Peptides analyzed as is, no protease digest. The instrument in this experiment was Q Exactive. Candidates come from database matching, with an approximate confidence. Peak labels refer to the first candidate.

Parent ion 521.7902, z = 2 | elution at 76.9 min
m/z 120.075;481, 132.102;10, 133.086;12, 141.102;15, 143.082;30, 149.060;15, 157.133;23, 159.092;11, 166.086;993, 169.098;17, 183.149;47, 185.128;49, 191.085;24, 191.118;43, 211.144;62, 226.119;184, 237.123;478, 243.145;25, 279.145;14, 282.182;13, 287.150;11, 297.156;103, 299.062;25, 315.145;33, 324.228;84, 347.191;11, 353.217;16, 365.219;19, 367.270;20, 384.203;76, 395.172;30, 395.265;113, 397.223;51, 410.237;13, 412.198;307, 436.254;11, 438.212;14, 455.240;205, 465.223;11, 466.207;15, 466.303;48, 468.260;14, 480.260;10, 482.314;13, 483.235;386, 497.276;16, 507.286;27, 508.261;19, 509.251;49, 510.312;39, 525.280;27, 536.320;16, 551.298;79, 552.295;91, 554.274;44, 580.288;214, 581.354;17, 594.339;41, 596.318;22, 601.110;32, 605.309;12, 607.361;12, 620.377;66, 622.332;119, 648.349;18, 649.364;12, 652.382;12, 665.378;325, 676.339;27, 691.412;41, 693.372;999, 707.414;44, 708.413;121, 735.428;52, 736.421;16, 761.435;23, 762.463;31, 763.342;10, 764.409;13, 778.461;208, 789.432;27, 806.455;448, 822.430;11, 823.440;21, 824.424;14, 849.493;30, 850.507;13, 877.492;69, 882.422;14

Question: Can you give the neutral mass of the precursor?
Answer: 1041.566 Da [(m/z − 1.00728) × 2].

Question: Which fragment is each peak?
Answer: y1 at 166.086, y2 at 237.123, b2 at 169.098, b3 at 297.156, b4 at 483.235, b5 at 580.288, b6 at 693.372, b7 at 806.455, b8 at 877.492, b3-H2O at 279.145, b4-H2O at 465.223, b4-NH3 at 466.207, b6-NH3 at 676.339, b7-NH3 at 789.432, a2 at 141.102, a4 at 455.240, a5 at 552.295, a6 at 665.378, a7 at 778.461, a8 at 849.493, IA-CO internal at 157.133, PI-CO internal at 183.149, IA internal at 185.128, PI internal at 211.144, PQ internal at 226.119, QW-CO internal at 287.150, QW internal at 315.145, PII internal at 324.228, PIIA internal at 395.265, WPI internal at 397.223, PQW internal at 412.198, PQWP internal at 509.251, QWPI internal at 525.280, PQWPI internal at 622.332, W immonium at 159.092

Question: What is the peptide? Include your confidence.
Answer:
1. APQWPIIAF | almost certain, 99%

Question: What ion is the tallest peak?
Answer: The ion at m/z 693.372 is b6, corresponding to the first 6 residues (APQWPI), charge 1+.

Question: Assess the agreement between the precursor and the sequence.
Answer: The error is +1.0 ppm, given a calculated m/z of 521.7897.